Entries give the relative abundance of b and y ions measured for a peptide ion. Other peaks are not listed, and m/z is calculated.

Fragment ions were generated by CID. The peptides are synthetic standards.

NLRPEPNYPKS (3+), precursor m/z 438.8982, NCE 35
-----
192.621,3 = b3++
228.134,10 = b2
234.145,6 = y2
247.634,4 = y4++
305.669,30 = b5++
331.198,54 = y3
353.182,100 = y6++
354.195,23 = b6++
384.235,16 = b3
411.217,48 = b7++
466.230,17 = y8++
481.288,3 = b4
492.749,49 = b8++
494.261,33 = y4
541.275,23 = b9++
544.280,35 = y9++
600.822,7 = y10++
605.322,61 = b10++
608.304,32 = y5
610.331,51 = b5
705.357,25 = y6
707.383,4 = b6
821.426,4 = b7
984.490,3 = b8
-----

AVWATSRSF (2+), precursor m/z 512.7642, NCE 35
-----
166.086,7 = y1
171.113,4 = b2
253.118,14 = y2
357.192,12 = b3
386.709,3 = b7++
409.219,8 = y3
428.229,100 = b4
430.225,28 = b8++
477.246,1 = y8++
496.251,20 = y4
529.277,8 = b5
597.299,34 = y5
616.309,3 = b6
668.336,20 = y6
772.410,22 = b7
854.416,20 = y7
859.442,13 = b8
-----

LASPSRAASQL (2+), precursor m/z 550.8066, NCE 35
-----
185.128,11 = b2
260.160,5 = y2
272.160,16 = b3
347.193,15 = y3
366.704,3 = y7++
369.213,2 = b4
415.230,39 = y8++
418.230,14 = y4
456.245,2 = b5
458.746,100 = y9++
485.259,40 = b10++
489.267,3 = y5
494.265,11 = y10++
612.346,4 = b6
645.368,2 = y6
683.383,6 = b7
732.400,3 = y7
754.421,30 = b8
829.453,35 = y8
841.453,14 = b9
916.485,28 = y9
969.511,4 = b10
987.522,2 = y10
-----

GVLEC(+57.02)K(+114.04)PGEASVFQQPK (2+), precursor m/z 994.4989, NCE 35
-----
372.224,1 = y3
399.224,2 = b4
500.283,2 = y4
559.254,4 = b5
647.351,10 = y5
715.375,4 = y12++
744.861,1 = b13++
746.420,4 = y6
795.391,6 = y13++
801.392,33 = b6
833.452,9 = y7
859.912,6 = y14++
898.445,2 = b7
904.489,13 = y8
916.454,11 = y15++
955.467,1 = b8
965.988,2 = y16++
1033.531,2 = y9
1084.509,6 = b9
1090.553,4 = y10
1155.546,4 = b10
1187.605,100 = y11
1242.578,2 = b11
1341.647,6 = b12
1429.743,8 = y12
1488.715,2 = b13
1589.774,3 = y13
1616.774,3 = b14
1744.832,8 = b15
-----

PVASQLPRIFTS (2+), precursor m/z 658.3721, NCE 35
-----
197.128,4 = b2
207.098,1 = y2
268.166,9 = b3
354.166,2 = y3
355.198,5 = b4
425.251,7 = b8++
467.250,1 = y4
481.793,24 = b9++
483.256,11 = b5
555.327,17 = b10++
560.311,2 = y10++
596.340,46 = b6
605.851,31 = b11++
623.351,5 = y5
693.393,3 = b7
720.404,100 = y6
833.488,36 = y7
849.494,6 = b8
961.547,13 = y8
962.578,20 = b9
1048.579,21 = y9
1109.647,11 = b10
1119.616,47 = y10
1218.684,2 = y11
-----

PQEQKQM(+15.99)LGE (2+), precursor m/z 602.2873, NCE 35
-----
205.082,2 = y2
226.119,20 = b2
355.161,18 = b3
465.201,13 = y4
483.220,31 = b4
489.732,7 = y8++
500.250,18 = b8++
553.761,40 = y9++
593.260,100 = y5
611.315,13 = b5
721.355,22 = y6
739.373,2 = b6
849.413,18 = y7
886.409,9 = b7
978.456,36 = y8
-----

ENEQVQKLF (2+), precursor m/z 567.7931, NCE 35
-----
166.086,17 = y1
244.093,3 = b2
279.170,27 = y2
373.135,6 = b3
407.265,44 = y3
428.712,37 = b7++
446.250,3 = y7++
485.254,100 = b8++
501.194,11 = b4
503.272,4 = y8++
535.324,49 = y4
600.262,13 = b5
634.392,16 = y5
728.321,26 = b6
762.451,6 = y6
856.416,46 = b7
891.493,9 = y7
969.500,44 = b8
-----

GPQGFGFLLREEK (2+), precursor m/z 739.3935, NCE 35
-----
276.155,11 = y2
283.140,5 = b3
340.162,5 = b4
405.198,3 = y3
487.230,10 = b5
496.282,3 = y8++
537.298,3 = b10++
544.251,11 = b6
561.299,28 = y4
569.816,4 = y9++
598.327,21 = y10++
601.819,4 = b11++
662.356,19 = y11++
666.341,16 = b12++
674.383,37 = y5
691.320,16 = b7
710.883,100 = y12++
787.467,31 = y6
804.404,7 = b8
917.488,9 = b9
934.536,16 = y7
991.557,67 = y8
1073.589,18 = b10
1138.625,20 = y9
1195.647,49 = y10
1202.632,38 = b11
1323.706,9 = y11
1331.674,27 = b12
-----

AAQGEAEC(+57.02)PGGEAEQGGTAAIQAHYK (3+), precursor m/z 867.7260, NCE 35
-----
271.140,1 = b3
310.176,1 = y2
323.669,2 = y5++
447.235,2 = y3
457.204,5 = b5
501.772,1 = y9++
518.272,2 = y4
528.241,4 = b6
530.283,2 = y10++
558.793,1 = y11++
622.823,3 = y12++
646.331,4 = y5
657.284,9 = b7
687.344,2 = y13++
722.863,4 = y14++
759.415,4 = y6
787.384,1 = y15++
815.895,3 = y16++
817.315,21 = b8
830.452,5 = y7
844.405,12 = y17++
892.932,100 = y18++
901.489,3 = y8
971.389,2 = b10
972.947,73 = y19++
1002.537,1 = y9
1028.410,10 = b11
1037.468,53 = y20++
1072.987,68 = y21++
1116.580,3 = y11
1137.508,20 = y22++
1146.501,2 = b24++
1157.453,8 = b12
1166.019,69 = y23++
1228.490,4 = b13
1230.048,3 = y24++
1244.638,2 = y12
1357.532,1 = b14
-----

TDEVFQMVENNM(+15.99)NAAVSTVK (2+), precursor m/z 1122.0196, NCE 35
-----
347.229,6 = y3
434.261,63 = y4
445.193,6 = b4
533.329,20 = y5
592.261,3 = b5
604.366,20 = y6
647.309,1 = y12++
675.404,11 = y7
696.843,2 = y13++
720.320,7 = b6
762.363,3 = y14++
789.446,11 = y8
826.393,2 = y15++
851.360,19 = b7
899.927,12 = y16++
936.482,15 = y9
949.461,8 = y17++
950.429,36 = b8
1013.982,5 = y18++
1050.525,27 = y10
1079.471,24 = b9
1164.568,47 = y11
1193.514,7 = b10
1293.610,100 = y12
1307.557,8 = b11
1392.679,34 = y13
1454.593,8 = b12
1523.719,19 = y14
1568.636,4 = b13
1639.673,12 = b14
1651.778,10 = y15
1710.710,11 = b15
1798.846,5 = y16
1809.778,30 = b16
1896.810,9 = b17
1897.915,3 = y17
-----

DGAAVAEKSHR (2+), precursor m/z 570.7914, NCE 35
-----
173.056,3 = b2
175.119,13 = y1
244.093,19 = b3
312.178,6 = y2
315.130,26 = b4
328.677,2 = y5++
364.196,22 = y6++
371.690,3 = b8++
399.210,30 = y3
413.730,49 = y7++
414.198,22 = b5
415.206,6 = b9++
449.249,43 = y8++
483.736,3 = b10++
485.235,28 = b6
513.278,73 = y10++
527.305,31 = y4
614.278,13 = b7
656.347,29 = y5
727.385,100 = y6
742.373,15 = b8
826.453,33 = y7
829.405,3 = b9
897.490,10 = y8
966.464,17 = b10
-----

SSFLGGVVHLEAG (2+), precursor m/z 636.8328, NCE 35
-----
276.119,2 = y3
313.169,1 = y6++
322.140,20 = b3
389.203,5 = y4
391.214,2 = y8++
419.725,2 = y9++
435.224,23 = b4
442.735,2 = b9++
476.267,4 = y10++
492.245,19 = b5
499.277,6 = b10++
526.262,24 = y5
549.267,49 = b6
563.798,55 = b11++
593.317,13 = y12++
599.317,94 = b12++
625.330,25 = y6
648.335,8 = b7
724.399,10 = y7
747.404,12 = b8
781.420,33 = y8
838.442,100 = y9
884.462,11 = b9
951.526,23 = y10
997.547,11 = b10
1098.594,7 = y11
1126.589,51 = b11
-----

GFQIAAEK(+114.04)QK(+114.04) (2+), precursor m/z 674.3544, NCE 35
-----
205.097,5 = b2
261.156,33 = y1
333.156,39 = b3
389.214,20 = y2
446.240,19 = b4
517.277,36 = b5
544.280,2 = b9++
572.309,17 = y8++
588.314,33 = b6
631.352,57 = y3
645.844,13 = y9++
717.357,34 = b7
760.395,52 = y4
831.432,93 = y5
902.469,100 = y6
959.495,29 = b8
1015.553,38 = y7
1087.553,44 = b9
-----

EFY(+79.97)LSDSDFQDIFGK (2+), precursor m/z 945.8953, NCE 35
-----
351.203,46 = y3
464.287,17 = y4
485.237,3 = y8++
520.148,17 = b3
579.314,29 = y5
586.267,3 = y10++
629.783,2 = y11++
633.232,12 = b4
686.325,10 = y12++
707.372,29 = y6
720.264,11 = b5
807.840,22 = y13++
835.291,20 = b6
854.441,44 = y7
881.374,7 = y14++
922.323,23 = b7
969.468,44 = y8
1037.350,22 = b8
1056.500,53 = y9
1171.527,48 = y10
1184.418,8 = b9
1258.559,100 = y11
1312.477,13 = b10
1371.643,49 = y12
1427.504,7 = b11
1540.588,17 = b12
1614.672,6 = y13
1687.656,11 = b13
1744.678,6 = b14
-----